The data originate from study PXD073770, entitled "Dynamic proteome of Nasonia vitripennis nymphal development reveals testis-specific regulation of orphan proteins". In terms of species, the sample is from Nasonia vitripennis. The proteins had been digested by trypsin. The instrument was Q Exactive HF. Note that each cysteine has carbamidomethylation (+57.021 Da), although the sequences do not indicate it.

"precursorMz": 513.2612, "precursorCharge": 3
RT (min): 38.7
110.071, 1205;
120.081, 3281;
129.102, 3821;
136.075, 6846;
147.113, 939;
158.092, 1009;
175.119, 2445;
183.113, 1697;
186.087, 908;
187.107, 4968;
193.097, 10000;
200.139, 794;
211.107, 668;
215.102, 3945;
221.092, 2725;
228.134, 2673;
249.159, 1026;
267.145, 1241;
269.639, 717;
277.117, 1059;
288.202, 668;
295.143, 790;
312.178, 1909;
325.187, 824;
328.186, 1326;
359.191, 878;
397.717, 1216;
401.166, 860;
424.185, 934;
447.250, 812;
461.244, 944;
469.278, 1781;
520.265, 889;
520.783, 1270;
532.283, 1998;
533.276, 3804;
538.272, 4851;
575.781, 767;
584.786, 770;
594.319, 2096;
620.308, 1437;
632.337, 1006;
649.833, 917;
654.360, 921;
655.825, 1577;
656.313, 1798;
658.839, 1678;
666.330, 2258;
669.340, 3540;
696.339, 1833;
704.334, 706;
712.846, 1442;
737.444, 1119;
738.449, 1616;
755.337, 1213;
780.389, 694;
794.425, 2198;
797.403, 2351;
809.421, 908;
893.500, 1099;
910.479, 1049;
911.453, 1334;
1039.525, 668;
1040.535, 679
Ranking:
- INAAEEIQHATNAR, 0.99
Modified residues: none; Monoisotopic mass: 1536.7645 Da; Error: -1.8 ppm; Share of listed intensity explained: 25%; Cleavages seen: 11 of 13; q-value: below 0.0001; Observed mass: 1536.762 Da; Order not fixed by the main ion series: T11-A13
Peaks accounted for: {"110.071": "imm. H", "158.092": "y1-NH3", "175.119": "y1", "200.139": "a2", "211.107": "b2-NH3", "228.134": "b2", "401.166": "internal AAEE", "461.244": "y4", "520.265": "y9^2", "532.283": "y5", "575.781": "y10-H2O^2", "584.786": "y10^2", "620.308": "y11^2", "655.825": "y12^2", "669.340": "y6", "704.334": "y13-NH3^2", "712.846": "y13^2", "797.403": "y7", "910.479": "y8", "1039.525": "y9", "1040.535": "y9 iso1"}
Further peaks fit a co-eluting peptide: DVLYPAM[+15.9949]AK, charge 2, m/z 512.26; its peaks: y1 147.113, b2 215.102, b3 328.186, y5 533.276, y6 696.339, y7 809.421